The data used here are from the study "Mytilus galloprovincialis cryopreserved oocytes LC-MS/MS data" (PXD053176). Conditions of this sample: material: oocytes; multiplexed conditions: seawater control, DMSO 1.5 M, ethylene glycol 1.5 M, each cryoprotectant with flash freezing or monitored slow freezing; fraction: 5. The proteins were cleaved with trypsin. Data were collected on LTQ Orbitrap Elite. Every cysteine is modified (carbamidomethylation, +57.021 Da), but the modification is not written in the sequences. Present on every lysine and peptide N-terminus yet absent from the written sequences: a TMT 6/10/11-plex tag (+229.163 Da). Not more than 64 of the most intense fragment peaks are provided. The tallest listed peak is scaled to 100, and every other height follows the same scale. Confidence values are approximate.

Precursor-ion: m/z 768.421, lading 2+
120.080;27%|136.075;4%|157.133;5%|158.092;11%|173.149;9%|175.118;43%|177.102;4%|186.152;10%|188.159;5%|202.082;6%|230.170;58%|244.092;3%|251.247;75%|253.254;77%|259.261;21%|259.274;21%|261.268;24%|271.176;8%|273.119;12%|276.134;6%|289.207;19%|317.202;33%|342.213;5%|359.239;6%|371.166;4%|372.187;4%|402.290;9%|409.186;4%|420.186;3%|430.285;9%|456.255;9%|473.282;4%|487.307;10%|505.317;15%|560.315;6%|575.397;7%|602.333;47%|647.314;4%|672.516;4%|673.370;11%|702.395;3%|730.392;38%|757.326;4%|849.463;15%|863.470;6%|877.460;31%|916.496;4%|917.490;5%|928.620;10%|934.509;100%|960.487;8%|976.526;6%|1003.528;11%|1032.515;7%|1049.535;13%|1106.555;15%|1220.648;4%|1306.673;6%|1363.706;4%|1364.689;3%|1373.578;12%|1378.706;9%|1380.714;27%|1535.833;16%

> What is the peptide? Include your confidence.
SLGN(+0.98)AGFVSNAIR (99%)

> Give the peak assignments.
120.080 [Imm-F] | 158.092 [y1-NH3] | 175.118 [y1] | 202.082 [int. SN] | 230.170 [intact tag] | 244.092 [int. GN(+0.98)A] | 271.176 [y2-NH3] | 273.119 [int. SNA] | 276.134 [int. AGF] | 289.207 [a1] | 317.202 [b1] | 342.213 [y3-NH3] | 359.239 [y3] | 372.187 [int. VSNA] | 402.290 [a2] | 430.285 [b2] | 456.255 [y4-NH3] | 473.282 [y4] | 487.307 [b3] | 560.315 [y5] | 602.333 [b4] | 673.370 [b5] | 702.395 [a6] | 730.392 [b6] | 849.463 [a7] | 863.470 [y8] | 877.460 [b7] | 916.496 [y9-H2O] | 917.490 [y9-NH3] | 934.509 [y9] | 976.526 [b8] | 1032.515 [y10-NH3] | 1049.535 [y10] | 1106.555 [y11] | 1535.833 [p]

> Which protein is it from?
Vitellogenin domain-containing protein (MGAL_10B076141, A0A8B6HLJ4), residues 495 to 507 (other genes whose proteins hold it: 1).

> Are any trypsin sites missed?
No.

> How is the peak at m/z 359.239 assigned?
The peak at m/z 359.239 is assigned to y3, which represents the last 3 residues (AIR), charge 1+.